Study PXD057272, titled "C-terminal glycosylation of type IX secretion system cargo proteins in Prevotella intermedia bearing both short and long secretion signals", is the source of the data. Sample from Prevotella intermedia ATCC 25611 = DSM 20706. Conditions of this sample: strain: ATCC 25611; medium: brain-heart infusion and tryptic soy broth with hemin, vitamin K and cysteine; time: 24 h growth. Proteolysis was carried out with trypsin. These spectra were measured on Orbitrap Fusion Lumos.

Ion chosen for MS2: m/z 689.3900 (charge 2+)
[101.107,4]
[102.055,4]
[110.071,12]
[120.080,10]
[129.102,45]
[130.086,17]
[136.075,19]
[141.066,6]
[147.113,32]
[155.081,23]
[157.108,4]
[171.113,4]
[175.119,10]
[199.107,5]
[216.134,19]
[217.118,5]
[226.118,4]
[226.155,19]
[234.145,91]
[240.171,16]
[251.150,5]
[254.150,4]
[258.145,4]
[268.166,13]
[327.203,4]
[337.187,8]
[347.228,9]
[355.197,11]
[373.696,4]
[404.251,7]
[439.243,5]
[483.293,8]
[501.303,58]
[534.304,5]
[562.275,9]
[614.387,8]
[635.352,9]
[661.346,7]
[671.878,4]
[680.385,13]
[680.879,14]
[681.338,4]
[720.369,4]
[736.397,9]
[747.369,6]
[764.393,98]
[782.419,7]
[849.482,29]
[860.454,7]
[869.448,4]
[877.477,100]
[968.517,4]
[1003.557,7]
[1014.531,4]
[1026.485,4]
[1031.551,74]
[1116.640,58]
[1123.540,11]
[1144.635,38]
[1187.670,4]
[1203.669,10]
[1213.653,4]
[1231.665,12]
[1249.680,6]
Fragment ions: 101.107 imm(K); 102.055 imm(E); 129.102 y1-H2O; 130.086 y1-NH3; 136.075 imm(Y); 147.113 y1; 155.081 internal PG; 171.113 internal GI; 216.134 y2-H2O; 217.118 y2-NH3; 234.145 y2; 258.145 internal GIS; 268.166 internal LPG; 347.228 y3; 355.197 internal PGIS; 373.696 b6-H2O++; 404.251 y4; 439.243 b7++; 483.293 y5-H2O; 501.303 y5; 534.304 b4; 614.387 y6; 635.352 b5; 680.385 p-H2O++; 680.879 p-NH3++; 736.397 a6; 747.369 b6-NH3; 764.393 b6; 849.482 a7; 860.454 b7-NH3; 877.477 b7; 1003.557 a9; 1014.531 b9-NH3; 1031.551 b9; 1116.640 a10; 1144.635 b10; 1203.669 y11-H2O; 1213.653 b11-H2O; 1231.665 b11
Best candidate: RLTYTELPGISK (confidence 0.99)
Modifications: none; Mass error: -0.7 ppm; Order taken from the database: R1-Y4